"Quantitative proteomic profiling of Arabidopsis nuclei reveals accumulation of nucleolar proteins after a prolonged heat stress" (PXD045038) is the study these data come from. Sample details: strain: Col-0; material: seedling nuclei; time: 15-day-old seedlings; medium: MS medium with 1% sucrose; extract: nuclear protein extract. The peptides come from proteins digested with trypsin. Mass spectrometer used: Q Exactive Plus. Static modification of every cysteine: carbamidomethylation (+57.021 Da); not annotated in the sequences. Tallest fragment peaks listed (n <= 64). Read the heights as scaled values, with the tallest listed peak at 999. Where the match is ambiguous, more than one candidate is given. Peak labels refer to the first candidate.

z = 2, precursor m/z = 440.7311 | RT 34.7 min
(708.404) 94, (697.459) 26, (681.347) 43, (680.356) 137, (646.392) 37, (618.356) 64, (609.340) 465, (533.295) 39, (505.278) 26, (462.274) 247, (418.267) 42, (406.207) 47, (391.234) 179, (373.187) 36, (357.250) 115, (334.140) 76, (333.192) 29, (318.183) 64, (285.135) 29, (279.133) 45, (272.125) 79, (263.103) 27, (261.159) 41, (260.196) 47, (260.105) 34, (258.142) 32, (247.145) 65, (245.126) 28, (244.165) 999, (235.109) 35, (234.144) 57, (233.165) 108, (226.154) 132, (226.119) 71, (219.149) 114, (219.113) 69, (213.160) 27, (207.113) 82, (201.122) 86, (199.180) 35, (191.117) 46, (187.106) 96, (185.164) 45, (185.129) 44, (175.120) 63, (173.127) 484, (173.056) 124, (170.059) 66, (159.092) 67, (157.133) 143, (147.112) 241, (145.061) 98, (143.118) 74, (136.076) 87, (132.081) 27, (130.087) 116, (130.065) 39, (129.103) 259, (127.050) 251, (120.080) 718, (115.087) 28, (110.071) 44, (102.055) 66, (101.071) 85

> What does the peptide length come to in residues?
The peptide is 8 residues long.

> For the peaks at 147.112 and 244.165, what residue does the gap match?
Delta = 97.053; match: proline (P) (residue mass 97.053).

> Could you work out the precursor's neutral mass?
The value is 879.448 Da, the product of (m/z − 1.00728) and 2.

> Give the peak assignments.
147.112: y1, 244.165: y2, 391.234: y3, 462.274: y4, 609.340: y5, 708.404: y6, 173.056: b2, 272.125: b3, 129.103: y1-H2O, 130.087: y1-NH3, 226.154: y2-H2O, 145.061: a2, 191.117: int FA-CO, 219.113: int FA, 219.149: int VF-CO, 245.126: int FP, 247.145: int VF, 318.183: int VFA, 120.080: F immonium

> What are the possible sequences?
GDVFAFPK (confident)